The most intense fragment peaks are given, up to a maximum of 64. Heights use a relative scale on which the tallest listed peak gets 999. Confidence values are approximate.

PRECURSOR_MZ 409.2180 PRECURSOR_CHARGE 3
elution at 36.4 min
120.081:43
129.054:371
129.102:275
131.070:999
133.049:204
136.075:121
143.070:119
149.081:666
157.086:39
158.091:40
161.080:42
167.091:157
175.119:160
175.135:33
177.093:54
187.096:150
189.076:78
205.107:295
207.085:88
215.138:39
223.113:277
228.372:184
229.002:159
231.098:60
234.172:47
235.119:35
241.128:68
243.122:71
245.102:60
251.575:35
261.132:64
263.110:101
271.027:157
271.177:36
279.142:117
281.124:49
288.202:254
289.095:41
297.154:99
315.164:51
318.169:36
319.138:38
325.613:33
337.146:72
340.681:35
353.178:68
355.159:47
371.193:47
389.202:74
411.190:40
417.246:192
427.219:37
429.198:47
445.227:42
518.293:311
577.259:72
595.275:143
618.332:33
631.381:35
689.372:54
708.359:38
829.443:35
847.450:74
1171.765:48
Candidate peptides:
1. SYKSEITELR, confident, 99%
Elemental formula: C53H88N14O19; Monoisotopic mass: 1224.6350 Da; Precursor error: -2.3 ppm; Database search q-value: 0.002; From protein: Keratin, type I cytoskeletal 10 (KRT10, P13645); Location: 360-369; Organism: Homo sapiens
Peak identities:
m/z 136.075: immonium Y
m/z 158.091: y1-NH3
m/z 175.119: y1
m/z 271.177: y2-NH3
m/z 288.202: y2
m/z 417.246: y3
m/z 518.293: y4
m/z 577.259: b5-H2O
m/z 595.275: b5
m/z 631.381: y5
m/z 708.359: b6
m/z 829.443: y7-H2O
m/z 847.450: y7

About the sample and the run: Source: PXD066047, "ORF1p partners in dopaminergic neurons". The study covers Homo sapiens and Mus musculus. Recorded for this sample: material: differentiated dopaminergic neurons. The protein sample was treated with trypsin for digestion. Note that the data were acquired on Orbitrap Exploris 480 with HCD fragmentation.